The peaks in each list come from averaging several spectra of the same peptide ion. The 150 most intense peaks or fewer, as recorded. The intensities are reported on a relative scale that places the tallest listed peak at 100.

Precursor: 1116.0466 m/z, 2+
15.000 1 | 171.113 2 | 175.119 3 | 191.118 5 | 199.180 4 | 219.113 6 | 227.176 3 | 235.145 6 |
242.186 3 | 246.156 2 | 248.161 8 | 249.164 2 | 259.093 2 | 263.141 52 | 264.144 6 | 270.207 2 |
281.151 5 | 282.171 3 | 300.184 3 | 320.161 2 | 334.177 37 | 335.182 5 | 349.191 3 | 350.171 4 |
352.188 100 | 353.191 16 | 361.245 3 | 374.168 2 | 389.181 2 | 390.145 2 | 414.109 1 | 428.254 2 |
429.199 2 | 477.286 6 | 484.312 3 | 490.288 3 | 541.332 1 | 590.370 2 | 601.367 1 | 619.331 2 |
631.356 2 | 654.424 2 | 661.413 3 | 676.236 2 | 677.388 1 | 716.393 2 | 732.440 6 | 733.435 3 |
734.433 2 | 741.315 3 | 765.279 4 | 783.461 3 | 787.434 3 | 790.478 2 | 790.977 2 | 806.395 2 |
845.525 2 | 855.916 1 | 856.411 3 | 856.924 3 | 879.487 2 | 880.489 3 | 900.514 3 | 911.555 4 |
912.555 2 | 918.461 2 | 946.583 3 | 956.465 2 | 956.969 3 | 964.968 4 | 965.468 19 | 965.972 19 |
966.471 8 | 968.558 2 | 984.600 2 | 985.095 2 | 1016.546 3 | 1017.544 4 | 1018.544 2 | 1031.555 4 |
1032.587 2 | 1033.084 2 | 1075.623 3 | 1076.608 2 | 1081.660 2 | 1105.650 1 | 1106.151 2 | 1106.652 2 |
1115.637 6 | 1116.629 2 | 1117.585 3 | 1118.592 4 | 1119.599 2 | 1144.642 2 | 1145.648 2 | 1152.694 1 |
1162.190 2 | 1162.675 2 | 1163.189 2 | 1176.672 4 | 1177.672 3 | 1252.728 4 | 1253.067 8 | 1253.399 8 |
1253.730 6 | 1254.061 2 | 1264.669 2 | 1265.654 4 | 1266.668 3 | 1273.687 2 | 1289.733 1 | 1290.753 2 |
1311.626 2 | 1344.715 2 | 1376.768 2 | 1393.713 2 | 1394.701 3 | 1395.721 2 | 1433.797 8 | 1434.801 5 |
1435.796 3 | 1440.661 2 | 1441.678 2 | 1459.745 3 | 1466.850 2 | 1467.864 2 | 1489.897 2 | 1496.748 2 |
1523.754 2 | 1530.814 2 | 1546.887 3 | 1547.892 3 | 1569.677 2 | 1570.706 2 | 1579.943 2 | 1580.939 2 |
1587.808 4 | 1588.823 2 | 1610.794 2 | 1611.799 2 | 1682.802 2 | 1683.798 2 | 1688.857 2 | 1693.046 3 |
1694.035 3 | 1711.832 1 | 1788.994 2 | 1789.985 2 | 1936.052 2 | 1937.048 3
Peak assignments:
| m/z | ion |
|---|---|
| 175.12 | y1 +R |
| 246.16 | y2 +A |
| 601.37 | y5 +IIE |
| 716.39 | y6 +D |
| 787.43 | y7 +A |
| 900.51 | y8 +L |
| 1031.56 | y9 +M |
| 1144.64 | y10 +L |
| 1273.69 | y11 +E |
| 1344.72 | y12 +A |
| 1459.75 | y13 +D |
| 1587.81 | y15 +GA |
| 1688.86 | y16 +T |
| 171.11 | b2 +AV |
| 429.20 | b4 +EE |
| 1145.65 | y10 13C |
| 1588.82 | y15 13C |
Candidates:
1. AVEENTGADAELMLADIIEAR (confidence 90%)
Modified residues: none | Chemical formula: C93H155N25O36S | Calculated mass: 2230.0787 Da | Share of listed intensity explained: 6% | Bond coverage: 15 of 20 | Organism: Escherichia coli | Stretches of unproven order: A1-V2, G7-A8, I17-E19

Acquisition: Sample organism: Escherichia coli. These are HCD spectra.